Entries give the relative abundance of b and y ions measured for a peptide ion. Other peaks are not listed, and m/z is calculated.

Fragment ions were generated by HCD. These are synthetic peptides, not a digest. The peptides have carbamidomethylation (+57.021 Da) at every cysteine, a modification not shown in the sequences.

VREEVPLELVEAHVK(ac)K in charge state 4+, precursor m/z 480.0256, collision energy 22
pk 257.63 3 <b4++>
pk 307.17 5 <b5++>
pk 312.70 3 <y5++>
pk 317.22 1 <y2>
pk 355.70 22 <b6++>
pk 377.22 3 <y6++>
pk 412.24 3 <b7++>
pk 416.29 1 <y3>
pk 426.75 10 <y7++>
pk 435.59 100 <y11+++>
pk 476.76 4 <b8++>
pk 483.29 16 <y8++>
pk 514.26 28 <b4>
pk 547.81 36 <y9++>
pk 553.35 3 <y4>
pk 604.36 18 <y10++>
pk 606.68 1 <y15+++>
pk 613.33 64 <b5>
pk 624.38 3 <y5>
pk 652.88 46 <y11++>
pk 753.43 5 <y6>
pk 823.47 4 <b7>
pk 852.49 3 <y7>
pk 952.51 2 <b8>
pk 965.58 1 <y8>
pk 1094.62 1 <y9>

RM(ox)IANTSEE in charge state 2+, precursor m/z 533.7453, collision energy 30
pk 148.06 100 <y1>
pk 277.10 43 <y2>
pk 352.18 28 <b6++>
pk 417.23 18 <b3>
pk 488.26 34 <b4>
pk 602.31 59 <b5>
pk 703.36 72 <b6>
pk 790.39 100 <b7>
pk 919.43 76 <b8>

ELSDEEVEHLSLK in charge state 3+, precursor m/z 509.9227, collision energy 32
pk 147.11 34 <y1>
pk 243.13 10 <b2>
pk 260.20 12 <y2>
pk 299.19 7 <y5++>
pk 347.23 38 <y3>
pk 363.71 6 <y6++>
pk 413.25 21 <y7++>
pk 445.19 2 <b4>
pk 460.31 28 <y4>
pk 477.77 20 <y8++>
pk 542.29 41 <y9++>
pk 597.37 43 <y5>
pk 599.80 53 <y10++>
pk 643.32 100 <y11++>
pk 699.86 3 <y12++>
pk 726.41 60 <y6>
pk 825.48 50 <y7>
pk 954.53 29 <y8>
pk 1083.57 13 <y9>
pk 1198.59 2 <y10>

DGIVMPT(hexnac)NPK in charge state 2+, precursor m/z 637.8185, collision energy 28
pk 173.06 3 <b2>
pk 244.17 8 <y2>
pk 286.14 100 <b3>
pk 358.21 7 <y3>
pk 385.21 35 <b4>
pk 516.25 9 <b5>
pk 759.39 62 <y5>
pk 890.43 47 <y6>
pk 989.50 46 <y7>

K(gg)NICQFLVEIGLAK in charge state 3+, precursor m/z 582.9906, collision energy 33
pk 147.11 7 <y1>
pk 218.15 15 <y2>
pk 315.66 6 <b4++>
pk 331.23 8 <y3>
pk 357.19 8 <b2>
pk 379.68 5 <b5++>
pk 388.26 30 <y4>
pk 453.22 4 <b6++>
pk 470.27 18 <b3>
pk 501.34 36 <y5>
pk 630.38 52 <y6>
pk 729.45 100 <y7>
pk 758.36 39 <b5>
pk 842.53 43 <y8>
pk 905.43 31 <b6>
pk 989.60 14 <y9>
pk 1018.51 9 <b7>

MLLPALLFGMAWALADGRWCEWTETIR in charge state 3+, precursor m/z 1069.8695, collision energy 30
pk 175.12 10 <y1>
pk 245.13 100 <b2>
pk 358.22 24 <b3>
pk 389.25 6 <y3>
pk 526.31 19 <b5>
pk 639.39 18 <b6>
pk 747.35 34 <y11++>
pk 752.47 3 <b7>
pk 804.86 2 <y12++>
pk 805.42 8 <y6>
pk 840.38 3 <y13++>
pk 896.93 5 <y14++>
pk 932.44 10 <y15++>
pk 1025.48 18 <y16++>
pk 1057.56 3 <b19++>
pk 1061.00 13 <y17++>
pk 1126.52 8 <y18++>
pk 1155.03 52 <y19++>
pk 1228.57 55 <y20++>
pk 1285.11 34 <y21++>
pk 1341.65 13 <y22++>
pk 1377.17 5 <y23++>
pk 1425.70 52 <y24++>
pk 1493.70 5 <y11>

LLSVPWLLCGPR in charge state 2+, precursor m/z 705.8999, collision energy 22
pk 227.18 12 <b2>
pk 314.21 10 <b3>
pk 329.19 3 <y3>
pk 413.28 14 <b4>
pk 489.22 4 <y4>
pk 499.77 26 <y8++>
pk 549.30 4 <y9++>
pk 592.82 4 <y10++>
pk 602.31 5 <y5>
pk 715.39 3 <y6>
pk 901.47 3 <y7>
pk 998.52 100 <y8>
pk 1097.59 2 <y9>
pk 1184.62 15 <y10>

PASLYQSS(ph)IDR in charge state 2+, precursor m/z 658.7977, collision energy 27
pk 169.10 96 <b2>
pk 175.12 33 <y1>
pk 256.13 90 <b3>
pk 290.15 14 <y2>
pk 369.21 45 <b4>
pk 403.23 17 <y3>
pk 474.69 8 <y7++>
pk 532.28 30 <b5>
pk 570.23 9 <y4>
pk 657.26 23 <y5>
pk 660.34 21 <b6>
pk 785.32 12 <y6>
pk 948.38 100 <y7>
pk 1061.47 27 <y8>
pk 1148.50 86 <y9>
pk 1219.54 33 <y10>

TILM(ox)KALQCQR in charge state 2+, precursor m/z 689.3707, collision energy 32
pk 175.12 14 <y1>
pk 215.14 62 <b2>
pk 303.18 7 <y2>
pk 328.22 28 <b3>
pk 452.25 18 <y7++>
pk 463.21 22 <y3>
pk 475.26 9 <b4>
pk 525.76 26 <y8++>
pk 582.30 57 <y9++>
pk 591.27 32 <y4>
pk 603.35 3 <b5>
pk 638.85 7 <y10++>
pk 674.39 7 <b6>
pk 704.35 54 <y5>
pk 775.39 100 <y6>
pk 787.47 3 <b7>
pk 903.48 65 <y7>
pk 1050.52 20 <y8>
pk 1163.60 16 <y9>